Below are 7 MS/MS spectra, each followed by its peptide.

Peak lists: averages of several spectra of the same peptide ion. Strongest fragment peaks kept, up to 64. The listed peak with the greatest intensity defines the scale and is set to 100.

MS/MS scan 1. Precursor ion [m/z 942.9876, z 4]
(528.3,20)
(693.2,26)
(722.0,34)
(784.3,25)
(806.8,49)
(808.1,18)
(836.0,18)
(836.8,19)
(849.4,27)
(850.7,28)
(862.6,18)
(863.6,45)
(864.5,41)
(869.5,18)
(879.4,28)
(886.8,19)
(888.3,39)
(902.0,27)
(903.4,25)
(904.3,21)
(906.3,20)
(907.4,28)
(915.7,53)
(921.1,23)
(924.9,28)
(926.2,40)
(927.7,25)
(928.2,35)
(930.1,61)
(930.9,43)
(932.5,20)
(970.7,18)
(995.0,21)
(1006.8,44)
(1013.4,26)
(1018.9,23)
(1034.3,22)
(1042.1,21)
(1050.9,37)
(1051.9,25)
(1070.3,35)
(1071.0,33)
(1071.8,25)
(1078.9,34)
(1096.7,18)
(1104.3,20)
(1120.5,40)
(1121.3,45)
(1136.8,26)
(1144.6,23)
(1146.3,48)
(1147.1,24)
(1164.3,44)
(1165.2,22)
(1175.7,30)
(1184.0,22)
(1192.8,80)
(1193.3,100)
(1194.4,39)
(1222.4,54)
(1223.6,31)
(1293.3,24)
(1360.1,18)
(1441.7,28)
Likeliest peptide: WLAQQNYFGGGYGSTQATILVFQALAQYHVALPR
Confidence in the match: 0.90
Lower-ranked matches: nothing close
Molecular formula: C176H258N46O47 | Bonds covered: 9 of 33
Marked peaks:
(528.3,20) = unknown
(693.2,26) = unknown
(722.0,34) = unknown
(784.3,25) = unknown
(806.8,49) = unknown
(808.1,18) = unknown
(836.0,18) = unknown
(836.8,19) = unknown
(849.4,27) = unknown
(850.7,28) = unknown
(862.6,18) = unknown
(863.6,45) = y15++
(864.5,41) = unknown
(869.5,18) = unknown
(879.4,28) = unknown
(886.8,19) = unknown
(888.3,39) = unknown
(902.0,27) = unknown
(903.4,25) = unknown
(904.3,21) = unknown
(906.3,20) = unknown
(907.4,28) = unknown
(915.7,53) = b17++
(921.1,23) = unknown
(924.9,28) = unknown
(926.2,40) = unknown
(927.7,25) = unknown
(928.2,35) = unknown
(930.1,61) = unknown
(930.9,43) = unknown
(932.5,20) = unknown
(970.7,18) = y17++
(995.0,21) = unknown
(1006.8,44) = unknown
(1013.4,26) = unknown
(1018.9,23) = unknown
(1034.3,22) = unknown
(1042.1,21) = unknown
(1050.9,37) = unknown
(1051.9,25) = unknown
(1070.3,35) = y19++
(1071.0,33) = unknown
(1071.8,25) = unknown
(1078.9,34) = b20++
(1096.7,18) = unknown
(1104.3,20) = unknown
(1120.5,40) = y20++
(1121.3,45) = unknown
(1136.8,26) = unknown
(1144.6,23) = unknown
(1146.3,48) = unknown
(1147.1,24) = unknown
(1164.3,44) = y21++
(1165.2,22) = unknown
(1175.7,30) = unknown
(1184.0,22) = unknown
(1192.8,80) = y22++
(1193.3,100) = unknown
(1194.4,39) = unknown
(1222.4,54) = b11
(1223.6,31) = b11 isotope
(1293.3,24) = unknown
(1360.1,18) = y26++
(1441.7,28) = unknown

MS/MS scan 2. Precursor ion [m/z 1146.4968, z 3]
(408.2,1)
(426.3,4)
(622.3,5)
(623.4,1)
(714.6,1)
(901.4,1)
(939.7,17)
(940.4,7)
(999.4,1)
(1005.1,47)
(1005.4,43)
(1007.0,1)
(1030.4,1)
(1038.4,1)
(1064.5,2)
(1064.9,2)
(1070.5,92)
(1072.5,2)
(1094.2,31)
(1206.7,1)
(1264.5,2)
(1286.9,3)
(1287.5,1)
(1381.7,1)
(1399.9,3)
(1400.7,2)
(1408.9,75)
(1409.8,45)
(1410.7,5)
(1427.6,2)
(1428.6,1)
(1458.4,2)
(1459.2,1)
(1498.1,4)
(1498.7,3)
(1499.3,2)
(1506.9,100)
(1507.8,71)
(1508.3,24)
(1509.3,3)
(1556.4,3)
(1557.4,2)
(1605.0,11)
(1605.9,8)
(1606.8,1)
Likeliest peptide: SAAPVPVPFC[+57.0215]EGTC[+57.0215]STYSVYSFENNEMEHK
Confidence in the match: 0.90
Lower-ranked matches: nothing close
Molecular formula: C149H217N37O51S3 | Bonds covered: 7 of 29
Marked peaks:
(408.2,1) = unknown
(426.3,4) = b5
(622.3,5) = b7
(623.4,1) = b7 isotope
(714.6,1) = unknown
(901.4,1) = unknown
(939.7,17) = y15++ or y23+++
(940.4,7) = unknown
(999.4,1) = unknown
(1005.1,47) = y25+++
(1005.4,43) = unknown
(1007.0,1) = unknown
(1030.4,1) = unknown
(1038.4,1) = unknown
(1064.5,2) = unknown
(1064.9,2) = unknown
(1070.5,92) = y27+++
(1072.5,2) = unknown
(1094.2,31) = y28+++
(1206.7,1) = unknown
(1264.5,2) = unknown
(1286.9,3) = y21++
(1287.5,1) = unknown
(1381.7,1) = unknown
(1399.9,3) = unknown
(1400.7,2) = unknown
(1408.9,75) = y23++
(1409.8,45) = unknown
(1410.7,5) = unknown
(1427.6,2) = unknown
(1428.6,1) = unknown
(1458.4,2) = y24++
(1459.2,1) = unknown
(1498.1,4) = unknown
(1498.7,3) = unknown
(1499.3,2) = unknown
(1506.9,100) = y25++
(1507.8,71) = unknown
(1508.3,24) = unknown
(1509.3,3) = unknown
(1556.4,3) = y26++
(1557.4,2) = unknown
(1605.0,11) = y27++
(1605.9,8) = unknown
(1606.8,1) = unknown

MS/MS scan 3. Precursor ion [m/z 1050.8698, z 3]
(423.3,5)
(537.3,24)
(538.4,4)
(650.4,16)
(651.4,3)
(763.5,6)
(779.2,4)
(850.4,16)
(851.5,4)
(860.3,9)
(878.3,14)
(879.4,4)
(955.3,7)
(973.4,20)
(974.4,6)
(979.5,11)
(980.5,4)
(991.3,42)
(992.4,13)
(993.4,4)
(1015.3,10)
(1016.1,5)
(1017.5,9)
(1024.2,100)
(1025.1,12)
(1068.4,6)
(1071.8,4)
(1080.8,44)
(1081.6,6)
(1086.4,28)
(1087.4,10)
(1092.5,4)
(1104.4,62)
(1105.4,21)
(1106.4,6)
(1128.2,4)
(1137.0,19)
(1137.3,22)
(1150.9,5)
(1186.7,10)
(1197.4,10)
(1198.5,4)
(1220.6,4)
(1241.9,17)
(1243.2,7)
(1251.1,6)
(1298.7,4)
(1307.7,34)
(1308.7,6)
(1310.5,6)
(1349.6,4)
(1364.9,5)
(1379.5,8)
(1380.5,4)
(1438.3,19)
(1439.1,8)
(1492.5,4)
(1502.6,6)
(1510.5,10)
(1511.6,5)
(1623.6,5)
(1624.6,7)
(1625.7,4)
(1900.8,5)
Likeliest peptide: ASGTMSMLVLLPDEVSGLEQLESIINFEK
Confidence in the match: 0.99
Lower-ranked matches: nothing close
Molecular formula: C138H228N32O47S2 | Bonds covered: 15 of 28
Marked peaks:
(423.3,5) = y3
(537.3,24) = y4
(538.4,4) = y4 isotope
(650.4,16) = y5
(651.4,3) = y5 isotope
(763.5,6) = y6
(779.2,4) = b8
(850.4,16) = y7
(851.5,4) = y7 isotope
(860.3,9) = b9-H2O
(878.3,14) = b9
(879.4,4) = b9 isotope
(955.3,7) = unknown
(973.4,20) = b10-H2O
(974.4,6) = b10-H2O isotope
(979.5,11) = y8
(980.5,4) = y8 isotope
(991.3,42) = b10
(992.4,13) = b10 isotope
(993.4,4) = unknown
(1015.3,10) = y18-H2O++ or y18-NH3++
(1016.1,5) = unknown
(1017.5,9) = unknown
(1024.2,100) = y18++
(1025.1,12) = unknown
(1068.4,6) = unknown
(1071.8,4) = unknown
(1080.8,44) = y19++
(1081.6,6) = unknown
(1086.4,28) = b21++ or b11-H2O
(1087.4,10) = unknown
(1092.5,4) = y9
(1104.4,62) = b11
(1105.4,21) = b11 isotope
(1106.4,6) = unknown
(1128.2,4) = y20-H2O++
(1137.0,19) = unknown
(1137.3,22) = y20++
(1150.9,5) = unknown
(1186.7,10) = y21++
(1197.4,10) = unknown
(1198.5,4) = unknown
(1220.6,4) = y10
(1241.9,17) = unknown
(1243.2,7) = y22++
(1251.1,6) = b24++
(1298.7,4) = unknown
(1307.7,34) = b25++
(1308.7,6) = unknown
(1310.5,6) = unknown
(1349.6,4) = y11
(1364.9,5) = b26++
(1379.5,8) = unknown
(1380.5,4) = unknown
(1438.3,19) = b27++
(1439.1,8) = unknown
(1492.5,4) = unknown
(1502.6,6) = unknown
(1510.5,10) = unknown
(1511.6,5) = unknown
(1623.6,5) = unknown
(1624.6,7) = unknown
(1625.7,4) = unknown
(1900.8,5) = unknown

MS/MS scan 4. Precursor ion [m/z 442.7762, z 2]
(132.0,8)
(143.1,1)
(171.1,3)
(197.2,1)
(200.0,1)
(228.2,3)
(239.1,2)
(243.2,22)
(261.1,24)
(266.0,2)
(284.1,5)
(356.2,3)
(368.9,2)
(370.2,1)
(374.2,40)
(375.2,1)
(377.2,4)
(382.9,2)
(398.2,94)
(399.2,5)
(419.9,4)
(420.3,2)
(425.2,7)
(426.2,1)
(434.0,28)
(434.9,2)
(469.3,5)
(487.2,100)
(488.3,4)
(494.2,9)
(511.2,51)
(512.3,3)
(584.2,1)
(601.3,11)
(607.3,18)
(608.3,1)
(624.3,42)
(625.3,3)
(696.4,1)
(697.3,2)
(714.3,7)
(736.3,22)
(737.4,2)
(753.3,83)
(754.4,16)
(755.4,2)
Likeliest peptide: GILNILEL
Confidence in the match: 0.99
Lower-ranked matches: nothing close
Molecular formula: C41H73N9O12 | Bonds covered: 6 of 7
Marked peaks:
(132.0,8) = y1
(143.1,1) = unknown
(171.1,3) = b2
(197.2,1) = unknown
(200.0,1) = unknown
(228.2,3) = unknown
(239.1,2) = unknown
(243.2,22) = unknown
(261.1,24) = y2
(266.0,2) = b3-H2O
(284.1,5) = b3
(356.2,3) = y3-H2O
(368.9,2) = unknown
(370.2,1) = unknown
(374.2,40) = y3
(375.2,1) = y3 isotope
(377.2,4) = unknown
(382.9,2) = unknown
(398.2,94) = b4
(399.2,5) = b4 isotope
(419.9,4) = unknown
(420.3,2) = unknown
(425.2,7) = unknown
(426.2,1) = unknown
(434.0,28) = prec-H2O++
(434.9,2) = unknown
(469.3,5) = y4-H2O
(487.2,100) = y4
(488.3,4) = y4 isotope
(494.2,9) = b5-NH3
(511.2,51) = b5
(512.3,3) = b5 isotope
(584.2,1) = unknown
(601.3,11) = y5
(607.3,18) = b6-NH3
(608.3,1) = b6-NH3 isotope
(624.3,42) = b6
(625.3,3) = b6 isotope
(696.4,1) = unknown
(697.3,2) = unknown
(714.3,7) = y6
(736.3,22) = b7-NH3
(737.4,2) = b7-NH3 isotope
(753.3,83) = b7
(754.4,16) = b7 isotope
(755.4,2) = unknown

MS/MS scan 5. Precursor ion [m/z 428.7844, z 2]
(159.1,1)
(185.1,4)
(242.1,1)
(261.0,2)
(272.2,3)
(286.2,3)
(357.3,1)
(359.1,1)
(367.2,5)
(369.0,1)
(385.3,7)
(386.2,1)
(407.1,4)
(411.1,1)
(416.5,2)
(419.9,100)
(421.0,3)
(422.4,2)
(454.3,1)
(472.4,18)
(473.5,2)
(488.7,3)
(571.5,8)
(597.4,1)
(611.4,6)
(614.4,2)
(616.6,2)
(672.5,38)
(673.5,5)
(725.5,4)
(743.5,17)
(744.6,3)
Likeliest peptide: ALSILIAR
Confidence in the match: 0.98
Lower-ranked matches: nothing close
Molecular formula: C39H73N11O10 | Bonds covered: 4 of 7
Marked peaks:
(159.1,1) = unknown
(185.1,4) = b2
(242.1,1) = unknown
(261.0,2) = unknown
(272.2,3) = b3
(286.2,3) = unknown
(357.3,1) = unknown
(359.1,1) = unknown
(367.2,5) = b4-H2O
(369.0,1) = unknown
(385.3,7) = b4
(386.2,1) = b4 isotope
(407.1,4) = unknown
(411.1,1) = unknown
(416.5,2) = unknown
(419.9,100) = prec-H2O++
(421.0,3) = unknown
(422.4,2) = unknown
(454.3,1) = unknown
(472.4,18) = y4
(473.5,2) = y4 isotope
(488.7,3) = unknown
(571.5,8) = unknown
(597.4,1) = unknown
(611.4,6) = b6
(614.4,2) = unknown
(616.6,2) = unknown
(672.5,38) = y6
(673.5,5) = y6 isotope
(725.5,4) = unknown
(743.5,17) = unknown
(744.6,3) = unknown

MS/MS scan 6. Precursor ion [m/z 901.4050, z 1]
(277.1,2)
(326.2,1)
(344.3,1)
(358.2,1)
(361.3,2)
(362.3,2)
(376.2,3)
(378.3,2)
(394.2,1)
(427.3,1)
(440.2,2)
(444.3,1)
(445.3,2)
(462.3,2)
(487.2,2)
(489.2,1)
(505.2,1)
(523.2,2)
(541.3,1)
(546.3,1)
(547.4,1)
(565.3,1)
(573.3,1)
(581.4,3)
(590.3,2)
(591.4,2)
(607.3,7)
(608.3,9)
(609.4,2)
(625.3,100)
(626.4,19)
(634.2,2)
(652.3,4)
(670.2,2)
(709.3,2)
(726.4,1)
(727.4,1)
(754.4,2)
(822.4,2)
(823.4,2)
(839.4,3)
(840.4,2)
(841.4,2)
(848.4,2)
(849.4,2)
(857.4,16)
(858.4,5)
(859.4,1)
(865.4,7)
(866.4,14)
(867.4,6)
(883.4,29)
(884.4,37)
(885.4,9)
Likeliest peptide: FEYTEGR
Confidence in the match: 0.99
Lower-ranked matches: nothing close
Molecular formula: C40H56N10O14 | Bonds covered: 1 of 6
Marked peaks:
(277.1,2) = unknown
(326.2,1) = unknown
(344.3,1) = unknown
(358.2,1) = unknown
(361.3,2) = unknown
(362.3,2) = unknown
(376.2,3) = unknown
(378.3,2) = unknown
(394.2,1) = unknown
(427.3,1) = unknown
(440.2,2) = unknown
(444.3,1) = unknown
(445.3,2) = unknown
(462.3,2) = unknown
(487.2,2) = unknown
(489.2,1) = unknown
(505.2,1) = unknown
(523.2,2) = b4-H2O
(541.3,1) = unknown
(546.3,1) = unknown
(547.4,1) = unknown
(565.3,1) = unknown
(573.3,1) = unknown
(581.4,3) = unknown
(590.3,2) = unknown
(591.4,2) = unknown
(607.3,7) = unknown
(608.3,9) = y5-NH3
(609.4,2) = y5-NH3 isotope
(625.3,100) = y5
(626.4,19) = y5 isotope
(634.2,2) = unknown
(652.3,4) = b5-H2O
(670.2,2) = unknown
(709.3,2) = b6-H2O
(726.4,1) = unknown
(727.4,1) = unknown
(754.4,2) = unknown
(822.4,2) = unknown
(823.4,2) = unknown
(839.4,3) = unknown
(840.4,2) = unknown
(841.4,2) = unknown
(848.4,2) = unknown
(849.4,2) = unknown
(857.4,16) = unknown
(858.4,5) = unknown
(859.4,1) = unknown
(865.4,7) = unknown
(866.4,14) = unknown
(867.4,6) = unknown
(883.4,29) = prec-H2O
(884.4,37) = prec-NH3
(885.4,9) = unknown

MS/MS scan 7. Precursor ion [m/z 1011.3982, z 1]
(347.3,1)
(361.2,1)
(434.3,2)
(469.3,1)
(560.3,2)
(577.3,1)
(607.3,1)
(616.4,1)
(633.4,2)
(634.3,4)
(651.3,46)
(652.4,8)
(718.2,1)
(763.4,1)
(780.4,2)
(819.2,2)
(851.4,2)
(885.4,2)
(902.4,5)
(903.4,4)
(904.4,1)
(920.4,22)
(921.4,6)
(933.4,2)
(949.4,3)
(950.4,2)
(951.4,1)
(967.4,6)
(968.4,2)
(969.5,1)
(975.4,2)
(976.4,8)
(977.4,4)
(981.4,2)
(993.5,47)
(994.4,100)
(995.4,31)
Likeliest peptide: C[+57.0215]AEGC[+57.0215]SATR
Confidence in the match: 0.99
Lower-ranked matches: nothing close
Molecular formula: C36H62N14O16S2 | Bonds covered: 2 of 8
Marked peaks:
(347.3,1) = unknown
(361.2,1) = unknown
(434.3,2) = unknown
(469.3,1) = unknown
(560.3,2) = unknown
(577.3,1) = unknown
(607.3,1) = unknown
(616.4,1) = unknown
(633.4,2) = unknown
(634.3,4) = unknown
(651.3,46) = y6
(652.4,8) = y6 isotope
(718.2,1) = unknown
(763.4,1) = unknown
(780.4,2) = unknown
(819.2,2) = unknown
(851.4,2) = y8
(885.4,2) = unknown
(902.4,5) = unknown
(903.4,4) = unknown
(904.4,1) = unknown
(920.4,22) = unknown
(921.4,6) = unknown
(933.4,2) = unknown
(949.4,3) = unknown
(950.4,2) = unknown
(951.4,1) = unknown
(967.4,6) = unknown
(968.4,2) = unknown
(969.5,1) = unknown
(975.4,2) = unknown
(976.4,8) = unknown
(977.4,4) = unknown
(981.4,2) = unknown
(993.5,47) = prec-H2O
(994.4,100) = prec-NH3
(995.4,31) = unknown

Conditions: The sample comes from Gallus gallus. These are CID spectra. Low-resolution MS/MS; allow 0.5 m/z on fragment masses.